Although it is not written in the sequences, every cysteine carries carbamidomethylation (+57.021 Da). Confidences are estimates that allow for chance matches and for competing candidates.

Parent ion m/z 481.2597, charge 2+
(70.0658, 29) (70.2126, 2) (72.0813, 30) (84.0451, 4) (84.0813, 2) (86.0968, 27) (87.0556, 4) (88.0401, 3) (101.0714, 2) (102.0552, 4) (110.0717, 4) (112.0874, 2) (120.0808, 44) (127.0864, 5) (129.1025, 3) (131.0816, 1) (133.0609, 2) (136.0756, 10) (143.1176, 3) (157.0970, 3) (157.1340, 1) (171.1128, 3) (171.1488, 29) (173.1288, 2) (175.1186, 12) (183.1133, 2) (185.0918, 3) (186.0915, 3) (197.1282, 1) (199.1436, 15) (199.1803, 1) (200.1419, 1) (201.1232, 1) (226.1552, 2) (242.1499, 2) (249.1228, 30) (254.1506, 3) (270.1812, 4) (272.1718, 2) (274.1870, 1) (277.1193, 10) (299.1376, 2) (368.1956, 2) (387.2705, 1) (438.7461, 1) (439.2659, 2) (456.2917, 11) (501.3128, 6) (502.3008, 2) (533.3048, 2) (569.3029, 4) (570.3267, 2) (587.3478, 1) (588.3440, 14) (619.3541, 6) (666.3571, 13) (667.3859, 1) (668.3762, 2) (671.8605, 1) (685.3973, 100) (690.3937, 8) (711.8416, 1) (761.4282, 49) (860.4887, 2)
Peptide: FEPSNLVR
Estimated probability: 0.99
Close rivals: nothing close
Formula: C43H68N12O13; Calculated mass: 960.5029 Da; Matched intensity: 60%; Protein match: Elongation factor 4 (lepA, Q9I5G8); Protein positions: 478-485; Taxon: Pseudomonas aeruginosa; Residues whose order the peaks leave open: F1-E2
Peak labels: 685.40 is y6, 120.08 is imm. F, 249.12 is a2, 72.08 is imm. V, 70.07 is imm. P, 86.10 is imm. L/I, 588.34 is y5, 175.12 is y1, 277.12 is b2, 501.31 is y4, 102.06 is imm. E, 87.06 is imm. N, 84.05 is imm. E-H2O, 157.10 is internal-PS-CO, 185.09 is internal-PS, 112.09 is imm. R-NH3, 668.38 is y6-NH3, 387.27 is y3, 274.19 is y2, 667.39 is y6-H2O

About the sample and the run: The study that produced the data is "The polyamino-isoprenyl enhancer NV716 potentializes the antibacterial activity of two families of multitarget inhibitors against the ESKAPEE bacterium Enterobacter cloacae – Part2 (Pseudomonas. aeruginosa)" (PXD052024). Material from Pseudomonas aeruginosa BWHPSA046 was analysed. The sample: strain: PAO1; material: total cell lysate; extract: streptavidin enrichment of desthiobiotin-clicked proteins. Proteolysis was carried out with trypsin. Spectra were acquired on Q Exactive Plus. These are deconvoluted peaks, so an ion of higher charge, the precursor included, can appear at its 1+ m/z.